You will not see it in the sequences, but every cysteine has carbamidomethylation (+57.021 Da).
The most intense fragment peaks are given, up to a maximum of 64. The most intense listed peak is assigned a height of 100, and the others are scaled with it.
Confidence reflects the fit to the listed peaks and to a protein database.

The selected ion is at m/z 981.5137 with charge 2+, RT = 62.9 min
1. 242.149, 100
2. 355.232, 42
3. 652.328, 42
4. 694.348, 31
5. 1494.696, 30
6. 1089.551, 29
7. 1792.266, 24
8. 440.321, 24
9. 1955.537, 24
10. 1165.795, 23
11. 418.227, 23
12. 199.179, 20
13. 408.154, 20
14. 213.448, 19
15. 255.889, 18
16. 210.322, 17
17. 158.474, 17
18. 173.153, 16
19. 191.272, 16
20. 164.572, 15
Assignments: y4 (418.227) | y6 +YA (652.328) | y15 (1494.696) | b3 +GIA (242.149) | b4 +I (355.232)
Candidates, best first:
- GIAILSANGGDILDYAGVDK	0.90
Mods: none | Theoretical neutral mass: 1961.0106 Da | Precursor mass error: +1.2 ppm | Matched intensity: 43% | Bond coverage: 5 of 19 | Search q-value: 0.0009 | Measured neutral mass: 1961.013 Da

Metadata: The sample material stems from Mycolicibacterium smegmatis. The sample: material: cells; genotype: CarD-FLAG; treatment: anhydrotetracycline induction; dose: 1 ng/mL anhydrotetracycline; time: stationary phase (24 h); medium: Middlebrook 7H9 with 0.2% glycerol and 0.05% Tween 80; extract: anti-FLAG immunoprecipitation eluate. The sample was digested using trypsin. MS2 spectra: HCD, acquired on Orbitrap Fusion Lumos.